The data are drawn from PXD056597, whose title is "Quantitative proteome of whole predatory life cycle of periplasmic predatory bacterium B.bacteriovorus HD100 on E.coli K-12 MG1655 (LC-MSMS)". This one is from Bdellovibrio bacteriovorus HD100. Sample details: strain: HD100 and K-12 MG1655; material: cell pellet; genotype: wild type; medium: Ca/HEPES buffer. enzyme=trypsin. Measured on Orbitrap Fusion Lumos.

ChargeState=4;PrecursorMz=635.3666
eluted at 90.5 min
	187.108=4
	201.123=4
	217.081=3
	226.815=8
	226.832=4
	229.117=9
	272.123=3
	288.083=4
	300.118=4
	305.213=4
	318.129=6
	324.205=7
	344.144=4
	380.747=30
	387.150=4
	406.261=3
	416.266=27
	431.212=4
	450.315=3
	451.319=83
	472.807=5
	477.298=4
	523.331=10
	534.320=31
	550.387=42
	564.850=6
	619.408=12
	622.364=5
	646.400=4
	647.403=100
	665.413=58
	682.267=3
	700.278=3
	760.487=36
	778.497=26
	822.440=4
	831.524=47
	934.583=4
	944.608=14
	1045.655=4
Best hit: (tmtpro)-TAGIIALTTDLDDGVIDVK(tmtpro)
Confidence: confident
Next best: none
Modified residues: a TMTpro tag on the N-terminus and a TMTpro tag on K19 | Calculated monoisotopic mass: 2537.4449 Da | Protein: DNA gyrase subunit A (gyrA, Q6MRR7) | Position in protein: 635-653
Peak assignments:
- 647.403: b4
- 451.319: y1
- 665.413: y3
- 831.524: b6
- 550.387: y2
- 760.487: b5
- 534.320: b3
- 380.747: y4-H2O^2
- 778.497: y4
- 944.608: b7
- 619.408: a4
- 229.117: internal-DL
- 324.205: y3-H2O^2
- 318.129: internal-TTD
- 934.583: y6
- 387.150: internal-DDGV
- 477.298: b2
- 305.213: whole tag
- 431.212: internal-LTTD
- 1045.655: b8
- 288.083: internal-DDG
- 344.144: internal-DLD
- 201.123: internal-DL-CO
- 300.118: internal-TTD-H2O
- 272.123: internal-DGV
- 406.261: b1
- 217.081: internal-TD